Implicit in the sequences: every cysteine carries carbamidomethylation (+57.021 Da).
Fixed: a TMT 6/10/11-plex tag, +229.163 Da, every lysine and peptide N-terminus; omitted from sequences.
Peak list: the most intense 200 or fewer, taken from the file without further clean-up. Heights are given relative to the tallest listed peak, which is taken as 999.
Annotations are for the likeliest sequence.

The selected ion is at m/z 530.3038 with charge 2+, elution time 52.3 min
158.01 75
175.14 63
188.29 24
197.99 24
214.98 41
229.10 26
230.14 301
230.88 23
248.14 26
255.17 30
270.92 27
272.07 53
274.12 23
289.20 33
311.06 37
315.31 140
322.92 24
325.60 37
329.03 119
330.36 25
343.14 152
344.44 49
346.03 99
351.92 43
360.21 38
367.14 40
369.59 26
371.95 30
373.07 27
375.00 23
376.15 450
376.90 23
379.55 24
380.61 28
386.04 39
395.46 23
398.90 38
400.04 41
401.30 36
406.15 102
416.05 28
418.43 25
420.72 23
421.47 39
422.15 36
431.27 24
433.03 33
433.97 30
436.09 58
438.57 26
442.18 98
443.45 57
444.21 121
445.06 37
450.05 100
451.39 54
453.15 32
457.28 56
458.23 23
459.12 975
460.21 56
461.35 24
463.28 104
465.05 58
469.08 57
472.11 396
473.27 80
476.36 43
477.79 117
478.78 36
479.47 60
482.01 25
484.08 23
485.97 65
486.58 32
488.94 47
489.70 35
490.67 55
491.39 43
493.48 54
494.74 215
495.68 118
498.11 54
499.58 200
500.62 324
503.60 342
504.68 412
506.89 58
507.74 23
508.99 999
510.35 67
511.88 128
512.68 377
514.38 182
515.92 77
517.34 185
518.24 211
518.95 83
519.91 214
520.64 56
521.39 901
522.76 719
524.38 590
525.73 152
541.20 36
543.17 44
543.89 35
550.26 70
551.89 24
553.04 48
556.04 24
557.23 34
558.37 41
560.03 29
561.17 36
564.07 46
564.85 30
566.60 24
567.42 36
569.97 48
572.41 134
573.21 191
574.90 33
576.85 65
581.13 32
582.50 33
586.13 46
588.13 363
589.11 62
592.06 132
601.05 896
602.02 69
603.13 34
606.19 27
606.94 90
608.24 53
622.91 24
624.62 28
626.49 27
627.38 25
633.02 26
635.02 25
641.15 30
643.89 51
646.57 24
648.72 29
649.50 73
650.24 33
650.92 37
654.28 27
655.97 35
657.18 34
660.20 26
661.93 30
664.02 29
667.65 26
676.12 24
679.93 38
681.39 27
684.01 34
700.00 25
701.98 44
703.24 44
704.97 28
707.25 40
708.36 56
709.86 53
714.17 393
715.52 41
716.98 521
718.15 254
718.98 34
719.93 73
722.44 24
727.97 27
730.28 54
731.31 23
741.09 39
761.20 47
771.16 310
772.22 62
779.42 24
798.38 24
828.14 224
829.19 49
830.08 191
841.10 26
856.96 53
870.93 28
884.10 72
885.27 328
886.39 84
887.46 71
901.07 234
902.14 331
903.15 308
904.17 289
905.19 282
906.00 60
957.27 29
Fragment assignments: 459.12 = y5; 521.39 = p-H2O++; 601.05 = b3; 716.98 = y7; 472.11 = b2; 714.17 = b4; 588.13 = y6; 885.27 = b7; 771.16 = b5; 230.14 = y5++; 718.15 = y7 13C; 828.14 = b6; 573.21 = a3; 343.14 = b1; 444.21 = a2; 346.03 = y4; 886.39 = b7 13C; 473.27 = b2 13C; 602.02 = b3 13C; 589.11 = y6 13C; 772.22 = b5 13C; 460.21 = y5 13C; 829.19 = b6 13C
Best match: IEELGGGR (prob. 99%)
Mods: only the fixed ones | Chemical formula: C42[13C]4H79N12[15N]O15 | Theoretical neutral mass: 1058.5923 Da | Species: Mus musculus | Observed mass: 1058.593 Da

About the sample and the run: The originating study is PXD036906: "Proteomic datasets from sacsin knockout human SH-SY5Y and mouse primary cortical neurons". The material is from Mus musculus. Proteins were proteolysed with trypsin. Precursors were fragmented using CID. Expect fragment mass errors of up to 0.5 m/z.